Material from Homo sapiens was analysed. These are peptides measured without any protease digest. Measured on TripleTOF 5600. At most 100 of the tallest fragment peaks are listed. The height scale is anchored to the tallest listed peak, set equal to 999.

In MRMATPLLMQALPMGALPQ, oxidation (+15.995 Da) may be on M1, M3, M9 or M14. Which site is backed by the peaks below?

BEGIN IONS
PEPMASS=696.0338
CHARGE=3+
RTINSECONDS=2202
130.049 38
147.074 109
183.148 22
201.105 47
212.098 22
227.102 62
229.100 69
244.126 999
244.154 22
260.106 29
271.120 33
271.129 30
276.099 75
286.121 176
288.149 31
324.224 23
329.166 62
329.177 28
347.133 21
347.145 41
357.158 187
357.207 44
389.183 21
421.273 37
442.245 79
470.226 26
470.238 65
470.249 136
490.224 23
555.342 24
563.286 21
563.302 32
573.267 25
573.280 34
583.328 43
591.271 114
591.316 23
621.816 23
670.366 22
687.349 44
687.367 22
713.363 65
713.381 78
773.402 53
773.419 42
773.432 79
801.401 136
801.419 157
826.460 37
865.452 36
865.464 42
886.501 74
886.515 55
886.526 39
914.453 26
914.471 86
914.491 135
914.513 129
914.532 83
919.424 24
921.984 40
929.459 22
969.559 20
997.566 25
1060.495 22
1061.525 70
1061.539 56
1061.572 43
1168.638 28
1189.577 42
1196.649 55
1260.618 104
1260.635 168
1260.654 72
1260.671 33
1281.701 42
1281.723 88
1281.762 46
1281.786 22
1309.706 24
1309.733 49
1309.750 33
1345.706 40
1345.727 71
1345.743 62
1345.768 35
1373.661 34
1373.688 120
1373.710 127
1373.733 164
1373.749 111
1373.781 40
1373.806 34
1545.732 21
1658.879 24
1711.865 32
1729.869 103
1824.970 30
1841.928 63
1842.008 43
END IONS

Site assignment: M9 (MRMATPLLM(+15.99)QALPMGALPQ). Ion evidence (b9 at 1061.525, b11 at 1260.618 and b12 at 1373.710) fits M9, not M14. Ion evidence (b5 at 591.271, b7 at 801.419 and b8 at 914.491) fits M9, not M3. ion(s): b5 at 591.271, b7 at 801.419 and b8 at 914.491 | fits: M9 | does not fit: M1.

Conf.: firm, 99%
Annotated peaks: 147.074 [y1 +Q], 244.126 [y2 +P], 357.207 [y3 +L], 713.363 [y7], 826.460 [y8 +L], 288.149 [b2 +MR], 490.224 [b4 +MA], 591.271 [b5 +T], 801.419 [b7 +PL], 914.491 [b8 +L], 1061.525 [b9 +M(+15.99)], 1189.577 [b10 +Q], 1260.618 [b11 +A], 1373.710 [b12 +L], 687.367 [b12^2], 801.401 [b14^2 +PM], 1658.879 [b15 +G], 1729.869 [b16 +A], 865.452 [b16^2], 921.984 [b17^2 +L], 130.049 [y1-NH3], 227.102 [y2-NH3], 271.120 [b2-NH3], 573.267 [b5-H2O], 621.816 [b11-H2O^2], 1309.706 [b12-CH4SO], 1711.865 [b16-H2O], 1824.970 [b17-H2O], 773.419 [a7], 886.501 [a8], 1345.706 [a12], 201.105 [internal PM-CO], 229.100 [internal PM], 260.106 [internal MGA], 276.099 [internal M(+15.99)Q], 286.121 [internal PMG], 324.224 [internal PLL], 347.133 [internal M(+15.99)QA], 357.158 [internal PMGA], 389.183 [internal LM(+15.99)Q], 470.238 [internal PMGAL], 670.366 [internal PLLM(+15.99)QA]